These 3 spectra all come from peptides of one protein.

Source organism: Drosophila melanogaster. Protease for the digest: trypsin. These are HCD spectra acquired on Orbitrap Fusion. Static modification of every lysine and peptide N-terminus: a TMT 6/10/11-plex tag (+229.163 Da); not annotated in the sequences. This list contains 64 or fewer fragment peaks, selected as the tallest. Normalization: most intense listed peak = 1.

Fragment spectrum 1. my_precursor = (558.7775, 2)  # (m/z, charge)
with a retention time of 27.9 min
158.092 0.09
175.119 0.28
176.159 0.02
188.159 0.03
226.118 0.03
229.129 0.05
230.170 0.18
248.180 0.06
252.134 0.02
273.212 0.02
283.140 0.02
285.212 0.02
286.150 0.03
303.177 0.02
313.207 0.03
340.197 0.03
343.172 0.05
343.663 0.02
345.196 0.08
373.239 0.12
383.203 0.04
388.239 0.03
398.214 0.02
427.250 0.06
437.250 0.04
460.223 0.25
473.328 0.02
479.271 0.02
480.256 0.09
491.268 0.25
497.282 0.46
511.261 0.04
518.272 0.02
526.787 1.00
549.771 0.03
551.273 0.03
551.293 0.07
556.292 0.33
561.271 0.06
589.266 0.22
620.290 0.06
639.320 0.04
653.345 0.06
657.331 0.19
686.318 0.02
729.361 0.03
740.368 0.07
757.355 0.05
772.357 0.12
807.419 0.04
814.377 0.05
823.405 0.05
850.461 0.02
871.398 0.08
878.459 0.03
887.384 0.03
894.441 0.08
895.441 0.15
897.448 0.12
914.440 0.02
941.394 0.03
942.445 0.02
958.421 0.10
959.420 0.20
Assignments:
158.09,y1-NH3
175.12,y1
226.12,internal PAG
229.13,y2-NH3
230.17,cleaved tag
283.14,internal PAGG
286.15,y3-NH3
303.18,y3
343.17,y4-NH3
345.20,b1
460.22,b2
511.26,y6-NH3
549.77,precursor-H2O++
561.27,a3
589.27,b3
639.32,y7-H2O
657.33,y7
686.32,b4
729.36,a5
757.36,b5
772.36,y8
814.38,b6
871.40,b7
Peptide call: DDEPAGGAR
Confidence: 99%
Next best: none in contention

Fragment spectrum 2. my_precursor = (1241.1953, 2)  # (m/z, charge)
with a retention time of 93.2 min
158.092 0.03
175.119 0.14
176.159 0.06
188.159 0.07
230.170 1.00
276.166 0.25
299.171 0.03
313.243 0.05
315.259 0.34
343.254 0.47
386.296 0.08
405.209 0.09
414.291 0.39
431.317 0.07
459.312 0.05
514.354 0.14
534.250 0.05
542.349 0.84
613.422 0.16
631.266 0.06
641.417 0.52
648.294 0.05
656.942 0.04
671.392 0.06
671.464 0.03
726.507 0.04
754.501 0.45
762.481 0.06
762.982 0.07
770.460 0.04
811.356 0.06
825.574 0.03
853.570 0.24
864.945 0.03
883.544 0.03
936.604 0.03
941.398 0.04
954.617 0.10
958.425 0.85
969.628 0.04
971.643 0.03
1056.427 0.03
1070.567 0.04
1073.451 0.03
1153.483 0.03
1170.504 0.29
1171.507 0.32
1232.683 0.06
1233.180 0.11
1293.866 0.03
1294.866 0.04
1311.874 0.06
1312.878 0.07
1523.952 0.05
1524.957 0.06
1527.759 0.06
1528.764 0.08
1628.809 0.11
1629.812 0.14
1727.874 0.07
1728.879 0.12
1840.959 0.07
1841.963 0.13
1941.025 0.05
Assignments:
158.09,y1-NH3
175.12,y1
230.17,cleaved tag
276.17,y2
299.17,internal AQV
315.26,a1
343.25,b1
386.30,a2
405.21,y3
414.29,b2
431.32,internal TK-CO
459.31,internal TK
514.35,a3
534.25,y4
542.35,b3
613.42,a4
631.27,y5-NH3
641.42,b4
648.29,y5
671.39,internal TKPD
671.46,internal LVTK
726.51,a5
754.50,b5
762.48,b10++
762.98,b10++ M+1
811.36,y6
825.57,a6
853.57,b6
936.60,b7-H2O
941.40,y7-NH3
954.62,b7
958.43,y7
1056.43,y8-NH3
1073.45,y8
1153.48,y9-NH3
1170.50,y9
1171.51,y9 M+1
1232.68,precursor-NH3++
1233.18,precursor-NH3++ M+1
1293.87,b8-H2O
1294.87,b8-H2O M+1
1311.87,b8
1312.88,b8 M+1
1523.95,b10
1524.96,b10 M+1
1527.76,y10
1528.76,y10 M+1
1628.81,y11
1629.81,y11 M+1
1727.87,y12
1728.88,y12 M+1
1840.96,y13
1841.96,y13 M+1
Peptide call: IAQVLVTKPDFYNEETR
Confidence: 99%
Next best: none in contention

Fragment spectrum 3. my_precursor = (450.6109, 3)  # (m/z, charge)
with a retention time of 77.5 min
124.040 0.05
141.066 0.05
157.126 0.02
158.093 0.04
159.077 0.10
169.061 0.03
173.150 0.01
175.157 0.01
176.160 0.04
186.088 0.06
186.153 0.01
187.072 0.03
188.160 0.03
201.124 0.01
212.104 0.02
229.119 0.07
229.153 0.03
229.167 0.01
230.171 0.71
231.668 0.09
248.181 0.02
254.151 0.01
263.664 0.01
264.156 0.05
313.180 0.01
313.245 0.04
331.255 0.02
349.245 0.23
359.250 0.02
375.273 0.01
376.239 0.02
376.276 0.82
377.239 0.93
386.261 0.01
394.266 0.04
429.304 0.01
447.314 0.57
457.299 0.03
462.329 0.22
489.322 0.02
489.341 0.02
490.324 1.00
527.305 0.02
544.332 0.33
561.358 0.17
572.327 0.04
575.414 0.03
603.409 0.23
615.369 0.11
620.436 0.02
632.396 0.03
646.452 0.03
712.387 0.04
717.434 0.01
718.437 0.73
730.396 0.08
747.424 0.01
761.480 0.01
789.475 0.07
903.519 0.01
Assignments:
158.09,internal AN-CO
159.08,internal DA-CO
186.09,internal AN
187.07,internal DA
201.12,internal LD-CO
229.12,internal LD
230.17,cleaved tag
349.25,a1
359.25,y1-NH3
376.28,y1
377.24,b1
429.30,y2-H2O
447.31,y2
462.33,a2
490.32,b2
544.33,y3-NH3
561.36,y3
575.41,a3
603.41,b3
615.37,y4-NH3
632.40,y4
718.44,b4
730.40,y5-NH3
747.42,y5
761.48,a5
789.48,b5
903.52,b6
Peptide call: FILDANAK
Confidence: 99%
Next best: none in contention

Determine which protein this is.
Delta-1-pyrroline-5-carboxylate synthase (P5CS, Q9VNW6).

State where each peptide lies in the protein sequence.
IAQVLVTKPDFYNEETR (168-184), DDEPAGGAR (217-225), FILDANAK (387-394).

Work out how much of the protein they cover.
That is 34 of 776 residues, so 4%.